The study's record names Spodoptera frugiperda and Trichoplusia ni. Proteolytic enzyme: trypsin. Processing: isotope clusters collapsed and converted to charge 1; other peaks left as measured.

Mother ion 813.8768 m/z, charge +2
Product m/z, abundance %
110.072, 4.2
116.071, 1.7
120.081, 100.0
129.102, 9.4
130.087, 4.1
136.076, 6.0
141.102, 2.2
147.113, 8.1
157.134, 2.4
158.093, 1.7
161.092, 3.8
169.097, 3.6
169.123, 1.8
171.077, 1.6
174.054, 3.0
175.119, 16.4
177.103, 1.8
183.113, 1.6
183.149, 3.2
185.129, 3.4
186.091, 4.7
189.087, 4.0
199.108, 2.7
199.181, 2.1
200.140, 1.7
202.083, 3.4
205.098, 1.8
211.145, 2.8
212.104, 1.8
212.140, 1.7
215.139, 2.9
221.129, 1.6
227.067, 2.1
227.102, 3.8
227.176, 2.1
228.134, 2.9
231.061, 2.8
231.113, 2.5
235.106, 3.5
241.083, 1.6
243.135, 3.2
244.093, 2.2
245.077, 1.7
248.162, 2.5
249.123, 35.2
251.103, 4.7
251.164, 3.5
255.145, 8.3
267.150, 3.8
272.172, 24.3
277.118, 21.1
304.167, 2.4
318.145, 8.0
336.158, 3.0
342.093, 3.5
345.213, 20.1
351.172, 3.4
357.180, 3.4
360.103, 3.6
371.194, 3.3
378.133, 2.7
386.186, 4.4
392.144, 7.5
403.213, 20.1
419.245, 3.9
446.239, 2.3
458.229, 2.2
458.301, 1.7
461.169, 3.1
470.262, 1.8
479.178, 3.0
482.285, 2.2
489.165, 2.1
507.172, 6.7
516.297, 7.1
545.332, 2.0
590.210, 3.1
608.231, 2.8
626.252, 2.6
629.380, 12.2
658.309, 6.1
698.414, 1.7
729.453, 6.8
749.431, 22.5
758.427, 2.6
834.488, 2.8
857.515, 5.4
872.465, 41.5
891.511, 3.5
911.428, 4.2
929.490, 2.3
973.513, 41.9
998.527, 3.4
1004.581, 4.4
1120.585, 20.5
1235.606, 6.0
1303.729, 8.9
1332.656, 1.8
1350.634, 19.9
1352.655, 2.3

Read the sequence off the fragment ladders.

The precursor, m/z 813.8768 with charge state 2+, has neutral mass 1625.739 Da.

y series read C-terminus first; origin at water plus a proton (19.018):
y1 175.119: +156.101 = R
y2 272.172: +97.053 = P
y3 403.213: +131.041 = M
y4 516.297: +113.084 = L/I
y5 629.380: +113.083 = L/I
y6 758.427: +129.047 = E
y 872.465: +114.038 = a mass that would fit N, or G + G
y 973.513: +101.048 = T
y 1120.585: +147.072 = F
y 1235.606: +115.021 = D
y 1350.634: +115.028 = D
Final y -> MH+: 276.11 = a mass that would fit E + F

The b-ion series, read from the N-terminus, with a start of 1.007 (one proton):
b2 277.118: +276.111 = a mass that would fit E + F
b3 392.144: +115.026 = D
b4 507.172: +115.028 = D

Result: {276.111}DDFT{114.038}ELLMPR, incomplete where a mass is shown. Read L as L or I.

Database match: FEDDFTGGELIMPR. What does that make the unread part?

Gap 276.111 -> FE (276.111)
Gap 114.038 -> GG (114.043)
Whole peptide: calculated 1625.740 Da, measured 1625.739.

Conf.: 0.99
Ion assignments: y1 +R (175.12), y2 +P (272.17), y3 +M (403.21), y4 +I (516.30), y5 +L (629.38), y6 +E (758.43), y8 +GG (872.47), y9 +T (973.51), y10 +F (1120.59), y11 +D (1235.61), y12 +D (1350.63), b2 +FE (277.12), b3 +D (392.14), b4 +D (507.17), y1-NH3 (158.09), y2-NH3 (255.15), y3-NH3 (386.19), b4-H2O (489.17), a2 (249.12), a4 (479.18), LI-CO internal (199.18), EL-CO internal (215.14), ED-H2O internal (227.07), LI internal (227.18), DD internal (231.06), EL internal (243.14), GGE internal (244.09), ED internal (245.08), EDD-H2O internal (342.09), GGEL internal (357.18), EDD internal (360.10), imm. F (120.08)